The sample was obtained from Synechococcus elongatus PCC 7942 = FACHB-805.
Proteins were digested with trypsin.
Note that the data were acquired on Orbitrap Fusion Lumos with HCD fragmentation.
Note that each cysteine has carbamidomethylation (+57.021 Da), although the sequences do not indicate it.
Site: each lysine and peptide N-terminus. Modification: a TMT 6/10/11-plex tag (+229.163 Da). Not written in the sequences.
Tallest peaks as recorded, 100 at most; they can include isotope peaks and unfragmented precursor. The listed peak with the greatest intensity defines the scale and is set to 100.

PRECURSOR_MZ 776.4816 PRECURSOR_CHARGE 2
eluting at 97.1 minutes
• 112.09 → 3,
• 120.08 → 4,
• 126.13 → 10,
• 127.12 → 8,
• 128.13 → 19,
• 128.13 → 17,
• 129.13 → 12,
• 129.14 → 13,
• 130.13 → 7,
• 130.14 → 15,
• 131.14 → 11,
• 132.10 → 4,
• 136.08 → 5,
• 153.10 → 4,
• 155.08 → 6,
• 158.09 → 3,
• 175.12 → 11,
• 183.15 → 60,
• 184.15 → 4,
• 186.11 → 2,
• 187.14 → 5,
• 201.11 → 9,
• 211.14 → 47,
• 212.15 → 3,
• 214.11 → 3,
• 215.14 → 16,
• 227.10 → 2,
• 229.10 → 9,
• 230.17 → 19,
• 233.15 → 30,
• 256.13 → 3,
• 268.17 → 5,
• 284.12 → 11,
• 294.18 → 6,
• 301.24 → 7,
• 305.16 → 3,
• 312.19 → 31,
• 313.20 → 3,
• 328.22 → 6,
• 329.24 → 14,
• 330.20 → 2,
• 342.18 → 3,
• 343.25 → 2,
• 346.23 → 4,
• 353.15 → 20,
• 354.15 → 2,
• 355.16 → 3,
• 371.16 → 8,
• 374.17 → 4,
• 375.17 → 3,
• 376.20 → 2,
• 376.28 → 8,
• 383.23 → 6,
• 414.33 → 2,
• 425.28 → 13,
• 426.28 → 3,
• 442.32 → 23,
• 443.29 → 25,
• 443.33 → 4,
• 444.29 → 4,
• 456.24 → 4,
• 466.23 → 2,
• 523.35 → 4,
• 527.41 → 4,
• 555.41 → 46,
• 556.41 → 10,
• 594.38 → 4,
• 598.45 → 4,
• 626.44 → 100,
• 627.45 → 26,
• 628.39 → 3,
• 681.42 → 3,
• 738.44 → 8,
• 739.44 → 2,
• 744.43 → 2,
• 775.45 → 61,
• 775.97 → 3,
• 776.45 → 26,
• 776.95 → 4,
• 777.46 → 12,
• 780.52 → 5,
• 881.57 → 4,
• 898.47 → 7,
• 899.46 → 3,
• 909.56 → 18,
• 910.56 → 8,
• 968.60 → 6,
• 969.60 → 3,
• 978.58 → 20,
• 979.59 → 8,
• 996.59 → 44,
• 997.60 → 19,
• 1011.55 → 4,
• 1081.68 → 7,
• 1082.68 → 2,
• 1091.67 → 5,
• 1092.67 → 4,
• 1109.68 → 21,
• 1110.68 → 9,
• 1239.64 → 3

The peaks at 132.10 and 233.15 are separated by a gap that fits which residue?
The gap comes to 101.05. The residue that fits is threonine (T), residue mass 101.05.

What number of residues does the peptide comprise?
The peptide is 13 residues long.

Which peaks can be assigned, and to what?
132.10 = y1, 233.15 = y2, 346.23 = y3, 443.29 = y4, 329.24 = b1, 442.32 = b2, 555.41 = b3, 626.44 = b4, 780.52 = b6, 909.56 = b7, 996.59 = b8, 1109.68 = b9, 215.14 = y2-18, 328.22 = y3-18, 425.28 = y4-18, 978.58 = b8-18, 1091.67 = b9-18, 301.24 = a1, 414.33 = a2, 527.41 = a3, 598.45 = a4, 881.57 = a7, 968.60 = a8, 1081.68 = a9, 155.08 = int PG, 183.15 = int IP-28, 211.14 = int IP, 284.12 = int PGE, 294.18 = int PLT-18, 312.19 = int PLT, 355.16 = int APGE, 371.16 = int PGES, 230.17 = cleaved tag, 126.13 = tag reporter, 127.12 = tag reporter, 128.13 = tag reporter, 128.13 = tag reporter, 129.13 = tag reporter, 129.14 = tag reporter, 130.13 = tag reporter, 130.14 = tag reporter, 131.14 = tag reporter, 184.15 = int IP-28 iso1, 212.15 = int IP iso1, 313.20 = int PLT iso1, 426.28 = y4-18 iso1, 443.33 = b2 iso1, 444.29 = y4 iso1, 556.41 = b3 iso1, 627.45 = b4 iso1, 910.56 = b7 iso1, 969.60 = a8 iso1, 979.59 = b8-18 iso1, 997.60 = b8 iso1, 1082.68 = a9 iso1, 1092.67 = b9-18 iso1, 1110.68 = b9 iso1

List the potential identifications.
{"VLLAPGESIPLTL": "very high, 99%"}